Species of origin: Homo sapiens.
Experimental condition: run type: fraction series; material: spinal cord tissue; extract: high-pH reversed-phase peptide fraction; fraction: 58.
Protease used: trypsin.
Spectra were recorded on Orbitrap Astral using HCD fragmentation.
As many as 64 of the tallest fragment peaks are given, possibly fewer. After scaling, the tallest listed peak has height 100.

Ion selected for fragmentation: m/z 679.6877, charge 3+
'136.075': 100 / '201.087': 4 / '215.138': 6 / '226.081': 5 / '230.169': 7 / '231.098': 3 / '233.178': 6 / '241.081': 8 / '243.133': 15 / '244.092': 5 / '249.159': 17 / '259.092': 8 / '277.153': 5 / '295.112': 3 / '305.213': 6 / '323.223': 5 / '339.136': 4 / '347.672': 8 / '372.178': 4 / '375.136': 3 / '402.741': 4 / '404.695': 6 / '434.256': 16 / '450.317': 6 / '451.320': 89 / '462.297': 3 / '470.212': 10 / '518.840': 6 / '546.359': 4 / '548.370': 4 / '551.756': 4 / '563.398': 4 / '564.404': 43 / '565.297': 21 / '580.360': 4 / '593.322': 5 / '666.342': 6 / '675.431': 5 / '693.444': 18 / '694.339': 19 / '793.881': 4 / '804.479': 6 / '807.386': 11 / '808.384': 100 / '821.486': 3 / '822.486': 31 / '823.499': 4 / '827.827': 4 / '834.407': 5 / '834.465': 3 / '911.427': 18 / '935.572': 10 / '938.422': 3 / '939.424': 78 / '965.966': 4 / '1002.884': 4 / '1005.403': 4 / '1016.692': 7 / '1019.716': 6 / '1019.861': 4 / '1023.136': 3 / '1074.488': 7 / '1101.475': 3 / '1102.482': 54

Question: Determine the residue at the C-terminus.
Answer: Residue: lysine (K).

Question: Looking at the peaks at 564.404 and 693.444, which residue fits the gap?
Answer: Here the gap is 129.040, a match for glutamate (E) with its residue mass of 129.043.

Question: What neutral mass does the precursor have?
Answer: Mass (neutral) 2036.041 Da, computed as (m/z − 1.00728) × 3.

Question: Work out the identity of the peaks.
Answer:
ion	m/z
immonium Y	136.075
int. IE-CO	215.138
int. EN-H2O	226.081
int. EE-CO	231.098
int. EE-H2O	241.081
int. IE	243.133
int. EN	244.092
int. YI-CO	249.159
int. EE	259.092
int. YI	277.153
int. MY	295.112
tag ion	305.213
int. IEE	372.178
int. MEN	375.136
y4-H2O^2+	402.741
b1	434.256
y1	451.320
y2	564.404
b2	565.297
a3	666.342
y3-H2O	675.431
y3	693.444
b3	694.339
y10-NH3^2+	793.881
y4-H2O	804.479
b4	808.384
y4	822.486
a5	911.427
y5	935.572
b5	939.424
a6	1074.488
b6	1102.482

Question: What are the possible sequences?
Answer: (tmtpro)-EMENMYIEELK(tmtpro)
Match confidence: 99%

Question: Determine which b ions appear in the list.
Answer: b1, b2, b3, b4, b5 and b6.

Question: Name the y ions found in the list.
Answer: y1, y2, y3, y4 and y5.

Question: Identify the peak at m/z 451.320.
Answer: The m/z 451.320 peak is y1, meaning the last residue (K), charge 1+.

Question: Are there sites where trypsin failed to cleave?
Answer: There are none.